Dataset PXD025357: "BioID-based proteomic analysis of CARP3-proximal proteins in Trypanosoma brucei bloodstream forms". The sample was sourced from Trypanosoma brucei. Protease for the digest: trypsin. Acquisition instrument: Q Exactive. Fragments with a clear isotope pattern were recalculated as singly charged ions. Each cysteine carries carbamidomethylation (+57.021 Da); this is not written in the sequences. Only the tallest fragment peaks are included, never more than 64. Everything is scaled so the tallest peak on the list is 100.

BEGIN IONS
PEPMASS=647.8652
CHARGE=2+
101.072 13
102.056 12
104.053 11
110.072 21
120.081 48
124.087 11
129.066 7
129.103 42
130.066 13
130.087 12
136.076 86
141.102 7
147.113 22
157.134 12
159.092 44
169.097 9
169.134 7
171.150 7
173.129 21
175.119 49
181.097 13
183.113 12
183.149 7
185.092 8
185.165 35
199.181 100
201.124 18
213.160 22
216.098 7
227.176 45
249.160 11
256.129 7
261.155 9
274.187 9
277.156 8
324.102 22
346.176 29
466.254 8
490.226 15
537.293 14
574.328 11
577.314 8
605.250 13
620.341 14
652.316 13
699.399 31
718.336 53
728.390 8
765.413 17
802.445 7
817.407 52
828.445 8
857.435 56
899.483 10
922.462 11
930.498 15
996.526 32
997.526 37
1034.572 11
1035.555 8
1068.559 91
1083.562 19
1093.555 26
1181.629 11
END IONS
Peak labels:
147.113  y1
997.526  y9
1068.559  y10
1181.629  y11
227.176  b2
922.462  b9
1035.555  b10
129.103  y1-H2O
130.087  y1-NH3
199.181  a2
216.098  int(AGS)
102.056  imm E
136.076  imm Y
Putative peptide: ILAGSSTYELLK, probability 0.99
Modified residues: none | Elemental formula: C59H99N13O19 | Theoretical neutral mass: 1293.7180 Da | Cleavages seen: 6 of 11 | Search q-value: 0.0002 | From protein: PGAP1-like protein (Tb09.211.1830, Q38DX1) | Position in protein: 389-400 | Protein's organism: Trypanosoma brucei